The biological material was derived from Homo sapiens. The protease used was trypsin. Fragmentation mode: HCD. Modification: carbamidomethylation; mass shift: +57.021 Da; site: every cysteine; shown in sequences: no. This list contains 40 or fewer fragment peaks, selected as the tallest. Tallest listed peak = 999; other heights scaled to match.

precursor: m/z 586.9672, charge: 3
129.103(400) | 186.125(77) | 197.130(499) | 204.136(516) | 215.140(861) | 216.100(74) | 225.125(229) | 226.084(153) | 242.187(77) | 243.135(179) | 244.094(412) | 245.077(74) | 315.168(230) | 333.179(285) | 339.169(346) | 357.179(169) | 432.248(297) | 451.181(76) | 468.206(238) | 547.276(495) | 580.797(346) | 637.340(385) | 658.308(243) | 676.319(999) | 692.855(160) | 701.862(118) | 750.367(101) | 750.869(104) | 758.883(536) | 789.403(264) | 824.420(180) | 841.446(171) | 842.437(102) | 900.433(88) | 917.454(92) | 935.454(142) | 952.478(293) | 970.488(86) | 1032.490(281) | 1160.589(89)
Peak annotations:
* 676.319 = y(6)
* 215.140 = a(2)
* 758.883 = y(13)^2+
* 204.136 = y(2)
* 547.276 = y(5)
* 244.094 = NE internal
* 129.103 = y(1)-H2O
* 637.340 = y(11)^2+
* 339.169 = b(3)-H2O
* 580.797 = y(10)^2+
* 432.248 = y(4)
* 952.478 = b(8)-H2O
* 333.179 = y(3)
* 1032.490 = y(9)
* 789.403 = y(7)
* 658.308 = y(6)-H2O
* 315.168 = y(3)-H2O
* 225.125 = b(2)-H2O
* 824.420 = b(7)-H2O
* 243.135 = b(2)
* 357.179 = b(3)
* 692.855 = y(12)-H2O^2+
* 226.084 = NE-H2O internal
* 701.862 = y(12)^2+
* 750.869 = y(13)-NH3^2+ M+1
* 842.437 = b(7)
* 750.367 = y(13)-NH3^2+
* 1160.589 = y(10)
* 900.433 = y(8)-NH3
* 970.488 = b(8)
* 242.187 = LK internal
* 186.125 = y(2)-H2O
* 245.077 = Q(+0.98)D internal
* 216.100 = NE-CO internal
Assignment: ELNELKDQIQ(+0.98)DVEGK
Confidence in the match: 0.99
Modified residues: deamidation on Q10
Cleavages seen: 12 of 14
Protein's organism: Homo sapiens
Stretches of unproven order: E1-L2, G14-K15